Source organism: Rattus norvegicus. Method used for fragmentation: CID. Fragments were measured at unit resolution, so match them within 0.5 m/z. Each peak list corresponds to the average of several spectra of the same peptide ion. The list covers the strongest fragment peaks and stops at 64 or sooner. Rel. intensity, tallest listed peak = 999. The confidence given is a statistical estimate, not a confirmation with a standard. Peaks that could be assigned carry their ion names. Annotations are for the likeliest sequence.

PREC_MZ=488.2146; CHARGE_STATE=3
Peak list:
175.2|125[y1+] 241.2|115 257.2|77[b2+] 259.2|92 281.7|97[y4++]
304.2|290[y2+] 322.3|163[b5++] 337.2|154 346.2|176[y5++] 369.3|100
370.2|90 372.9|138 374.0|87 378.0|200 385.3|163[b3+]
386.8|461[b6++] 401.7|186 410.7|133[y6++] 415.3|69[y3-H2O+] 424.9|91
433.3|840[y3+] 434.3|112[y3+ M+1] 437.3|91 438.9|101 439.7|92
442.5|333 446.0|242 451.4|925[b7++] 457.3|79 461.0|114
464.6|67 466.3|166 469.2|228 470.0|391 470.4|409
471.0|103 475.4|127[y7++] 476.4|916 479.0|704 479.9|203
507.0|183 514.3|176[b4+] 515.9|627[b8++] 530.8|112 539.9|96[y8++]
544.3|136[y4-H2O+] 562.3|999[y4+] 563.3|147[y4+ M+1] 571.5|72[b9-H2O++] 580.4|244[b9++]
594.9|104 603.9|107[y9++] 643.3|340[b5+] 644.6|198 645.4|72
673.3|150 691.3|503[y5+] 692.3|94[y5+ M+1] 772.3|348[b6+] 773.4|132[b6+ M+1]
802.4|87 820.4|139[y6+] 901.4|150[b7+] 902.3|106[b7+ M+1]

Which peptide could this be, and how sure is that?
KQQEEEEEEER, 99%